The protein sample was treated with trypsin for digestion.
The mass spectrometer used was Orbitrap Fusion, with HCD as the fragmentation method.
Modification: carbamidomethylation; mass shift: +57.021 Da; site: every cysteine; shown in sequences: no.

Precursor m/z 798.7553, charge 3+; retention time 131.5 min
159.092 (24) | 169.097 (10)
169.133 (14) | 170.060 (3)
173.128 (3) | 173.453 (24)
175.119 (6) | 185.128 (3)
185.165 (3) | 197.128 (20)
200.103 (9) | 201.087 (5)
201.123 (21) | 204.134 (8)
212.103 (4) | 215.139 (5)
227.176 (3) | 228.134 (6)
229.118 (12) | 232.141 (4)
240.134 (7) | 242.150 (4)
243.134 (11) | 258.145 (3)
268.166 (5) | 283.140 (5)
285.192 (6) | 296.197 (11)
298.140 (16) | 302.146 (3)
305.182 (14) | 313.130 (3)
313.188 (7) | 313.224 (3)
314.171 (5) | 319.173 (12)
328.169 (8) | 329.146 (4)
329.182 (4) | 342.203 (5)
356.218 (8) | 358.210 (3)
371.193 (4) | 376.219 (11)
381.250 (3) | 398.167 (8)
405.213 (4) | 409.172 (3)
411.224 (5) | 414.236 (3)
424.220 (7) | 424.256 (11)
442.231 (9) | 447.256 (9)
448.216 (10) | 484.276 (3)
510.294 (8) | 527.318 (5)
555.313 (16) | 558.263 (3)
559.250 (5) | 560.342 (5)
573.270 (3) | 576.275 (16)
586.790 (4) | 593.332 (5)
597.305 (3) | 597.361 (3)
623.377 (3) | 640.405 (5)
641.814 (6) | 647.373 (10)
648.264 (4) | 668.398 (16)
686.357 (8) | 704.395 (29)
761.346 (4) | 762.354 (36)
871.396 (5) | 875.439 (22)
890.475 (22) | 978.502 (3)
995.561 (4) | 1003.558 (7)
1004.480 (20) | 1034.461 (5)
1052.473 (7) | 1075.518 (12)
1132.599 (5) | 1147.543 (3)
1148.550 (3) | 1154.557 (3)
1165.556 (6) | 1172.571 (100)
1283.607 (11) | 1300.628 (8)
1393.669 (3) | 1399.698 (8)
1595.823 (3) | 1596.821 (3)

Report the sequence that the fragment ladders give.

Since the precursor at m/z 798.7553 has charge 3+, its neutral mass is 2393.244 Da.

y series from the C-terminal end, starting value H2O + H+ (19.018):
y1 175.119: +156.101 = R
y2 232.141: +57.022 = G
y3 319.173: +87.032 = S
y4 448.216: +129.043 = E
y5 576.275: +128.059 = Q
y6 762.354: +186.079 = W
y7 875.439: +113.085 = L/I
y8 1004.480: +129.041 = E
y9 1075.518: +71.038 = A
y10 1172.571: +97.053 = P
y11 1300.628: +128.057 = Q
y12 1399.698: +99.070 = V
y14 1595.823: +196.125 = possibly P + V (order not shown)
Step from the last y ion to MH+: 798.43 = a gap, left open

b ladder from the N-terminus, baseline proton = 1.007:
b 200.103: +199.096 = possibly A + Q (order not shown)
b 313.188: +113.085 = L/I
b 442.231: +129.043 = E
b 555.313: +113.082 = L/I
b 668.398: +113.085 = L/I
b 995.561: +327.163 = a gap, left open

Joining the ladders at b 668.398 and y 1595.823: 131.04 = M

These singly charged ions give only part of the sequence: (199.096 Da)LELLM(196.125 Da)VQPAELWQESGR. I and L are not distinguished.

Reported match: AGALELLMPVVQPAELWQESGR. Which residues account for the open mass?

- AGA: calculated 199.096, observed 199.096
- PV: calculated 196.121, observed 196.125
Its calculated mass is 2393.241 Da, and the precursor gives 2393.244.

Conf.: confident
Labelled peaks: 175.12 (y1+), 232.14 (y2+), 319.17 (y3+), 448.22 (y4+), 576.28 (y5+), 762.35 (y6+), 875.44 (y7+), 1004.48 (y8+), 1075.52 (y9+), 1172.57 (y10+), 586.79 (y10++), 1300.63 (y11+), 1399.70 (y12+), 1595.82 (y14+), 200.10 (b3+), 313.19 (b4+), 442.23 (b5+), 555.31 (b6+), 668.40 (b7+), 995.56 (b10+), 302.15 (y3-NH3+), 558.26 (y5-H2O+), 559.25 (y5-NH3+), 1154.56 (y10-H2O+), 1283.61 (y11-NH3+), 641.81 (y11-H2O++), 424.22 (b5-H2O+), 285.19 (a4+), 414.24 (a5+), 527.32 (a6+), 640.41 (a7+), 169.10 (int. PA), 169.13 (int. PV-CO), 185.13 (int. AL), 197.13 (int. PV), 201.09 (int. AE), 215.14 (int. LE-CO), 227.18 (int. LL), 228.13 (int. VQ), 242.15 (int. GAL), 243.13 (int. LE), 296.20 (int. PVV), 298.14 (int. PAE), 314.17 (int. ALE), 328.17 (int. MPV), 356.22 (int. LEL), 371.19 (int. GALE), 411.22 (int. PAEL), 424.26 (int. PVVQ), 597.31 (int. PAELW), 159.09 (W immonium), 1596.82 (y14+ 13C)